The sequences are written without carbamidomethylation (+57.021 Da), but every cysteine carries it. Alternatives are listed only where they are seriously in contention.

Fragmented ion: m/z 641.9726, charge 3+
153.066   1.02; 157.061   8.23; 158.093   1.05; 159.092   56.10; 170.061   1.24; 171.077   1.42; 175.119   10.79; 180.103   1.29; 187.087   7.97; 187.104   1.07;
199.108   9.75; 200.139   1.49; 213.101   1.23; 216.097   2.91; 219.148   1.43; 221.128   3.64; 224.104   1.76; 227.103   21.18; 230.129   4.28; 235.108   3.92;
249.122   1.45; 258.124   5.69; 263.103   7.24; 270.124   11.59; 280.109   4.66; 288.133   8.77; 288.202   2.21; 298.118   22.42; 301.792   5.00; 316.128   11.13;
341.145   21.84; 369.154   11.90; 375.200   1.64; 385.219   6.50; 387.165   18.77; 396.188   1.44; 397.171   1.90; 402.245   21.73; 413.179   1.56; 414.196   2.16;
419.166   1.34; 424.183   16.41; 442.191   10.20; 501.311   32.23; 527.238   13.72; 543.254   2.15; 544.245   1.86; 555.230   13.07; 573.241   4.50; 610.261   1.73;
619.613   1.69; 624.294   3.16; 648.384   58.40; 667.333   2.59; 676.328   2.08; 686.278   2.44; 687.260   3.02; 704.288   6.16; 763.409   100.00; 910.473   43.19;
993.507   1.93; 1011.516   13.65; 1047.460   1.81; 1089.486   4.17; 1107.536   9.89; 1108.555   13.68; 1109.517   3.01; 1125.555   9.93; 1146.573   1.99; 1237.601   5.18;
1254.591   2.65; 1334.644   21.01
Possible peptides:
  EWAWPENTFDFVNLR (0.99)
Modifications: none; Precursor mass error: +0.4 ppm; Share of listed intensity explained: 84%; Bond coverage: 13 of 14; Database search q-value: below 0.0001; Protein: Methyltransferase (SMACR_03857, A0A8S9A429); Residues: 187-201; Protein's organism: Sordaria macrospora; Residues whose order the peaks leave open: E1-W2
Marked peaks:
y1-NH3	158.093
imm(W)	159.092
y1	175.119
int PE-CO	199.108
int NT	216.097
int TF-CO	221.128
int PE	227.103
int WA-CO	230.129
int FD-CO	235.108
int TF	249.122
int WA	258.124
int FD	263.103
a2	288.133
y2	288.202
b2-H2O	298.118
b2	316.128
int PEN	341.145
b3-H2O	369.154
y3-NH3	385.219
b3	387.165
y3	402.245
int WPE	413.179
int PENT	442.191
y4	501.311
b4-H2O	555.230
b4	573.241
y5	648.384
y11-H2O^2	667.333
y11^2	676.328
int PENTFD	704.288
y6	763.409
y7	910.473
y8-H2O	993.507
y8	1011.516
y9-H2O	1107.536
y9-NH3	1108.555
y9	1125.555
y10-NH3	1237.601
y10	1254.591
y11-NH3	1334.644

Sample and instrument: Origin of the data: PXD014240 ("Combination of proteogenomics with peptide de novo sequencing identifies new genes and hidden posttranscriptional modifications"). Species sampled: Sordaria macrospora. Sample details: strain: R19027 (wild type); genotype: wild type; genome: PRJNA391581; material: mycelium; time: 7 days; medium: BMM liquid medium; method: trypsin digestion, pH 8. Proteolytic enzyme: trypsin.